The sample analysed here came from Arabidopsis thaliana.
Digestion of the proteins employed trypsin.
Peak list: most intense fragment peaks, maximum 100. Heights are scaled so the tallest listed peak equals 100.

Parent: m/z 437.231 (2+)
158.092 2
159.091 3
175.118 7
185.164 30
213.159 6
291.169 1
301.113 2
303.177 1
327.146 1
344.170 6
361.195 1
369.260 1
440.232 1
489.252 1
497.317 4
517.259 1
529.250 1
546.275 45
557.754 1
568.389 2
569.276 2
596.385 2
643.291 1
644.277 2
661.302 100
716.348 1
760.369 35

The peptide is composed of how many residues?
7 amino acid residues.

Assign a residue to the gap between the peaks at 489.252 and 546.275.
That is a gap of 57.023, so it matches glycine (G) (residue mass 57.021).

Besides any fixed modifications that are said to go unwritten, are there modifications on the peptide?
No modification to report.

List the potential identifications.
IVDGQWR
Certainty: 0.99

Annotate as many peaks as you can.
158.092: y1-17, 159.091: immonium W, 175.118: y1, 185.164: a2, 213.159: b2, 301.113: DGQ internal, 344.170: y2-17, 361.195: y2, 489.252: y3, 529.250: y4-17, 546.275: y4, 643.291: y5-18, 644.277: y5-17, 661.302: y5, 760.369: y6